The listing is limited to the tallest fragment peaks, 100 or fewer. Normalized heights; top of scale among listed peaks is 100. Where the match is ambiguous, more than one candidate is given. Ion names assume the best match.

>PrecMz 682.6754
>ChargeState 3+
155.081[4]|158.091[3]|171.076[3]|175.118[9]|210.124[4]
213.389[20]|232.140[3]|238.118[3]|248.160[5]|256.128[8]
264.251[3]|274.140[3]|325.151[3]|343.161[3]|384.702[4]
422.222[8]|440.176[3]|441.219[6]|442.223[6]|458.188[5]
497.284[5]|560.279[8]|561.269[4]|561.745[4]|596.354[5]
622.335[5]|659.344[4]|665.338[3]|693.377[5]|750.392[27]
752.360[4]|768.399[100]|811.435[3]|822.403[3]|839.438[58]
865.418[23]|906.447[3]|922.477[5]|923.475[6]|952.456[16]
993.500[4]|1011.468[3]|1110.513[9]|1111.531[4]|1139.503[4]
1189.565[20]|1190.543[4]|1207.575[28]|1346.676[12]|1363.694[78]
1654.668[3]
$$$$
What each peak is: {"y(2)+ +TK": 248.16, "y(4)+ +SS": 422.22, "y(6)+ +TV": 622.34, "y(7)+ +A": 693.38, "y(8)+ +G": 750.39, "y(9)+ +N[Deamidated]": 865.42, "y(10)+ +S": 952.46, "y(12)+ +GT": 1110.51, "y(13)+ +P": 1207.58, "b(5)+": 497.28, "b(6)+ +V": 596.35, "b(8)+ +GD": 768.40, "b(8)++": 384.70, "b(9)+ +A": 839.44, "b(11)+ +PG": 993.50, "y(13)-H2O+": 1189.57, "y(13)-NH3+": 1190.54, "b(9)-NH3+": 822.40, "a(9)+": 811.44, "int PG": 155.08, "int PGT-H2O": 238.12, "int PGT": 256.13, "int VSS": 274.14, "int VGDA": 343.16, "int PGTSN[Deamidated]": 458.19}
Best hit: RPVSGVGDAPGTSN[Deamidated]GATVSSTK, 99%
PTMs: deamidation on N14
Formula: C83H140N26O34
Precursor error: +0.9 ppm
Intensity explained: 63%
Cleavages seen: 13 of 21
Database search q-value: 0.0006

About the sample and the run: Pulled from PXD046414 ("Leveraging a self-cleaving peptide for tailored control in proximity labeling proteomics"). Species: Homo sapiens. Conditions of this sample: material: cells; extract: streptavidin pull-down of biotinylated proteins. For digestion, trypsin was used. Mass spectrometer used: Q Exactive HF. The peak lists were processed by MaxQuant, which moves fragments of known charge to their 1+ m/z.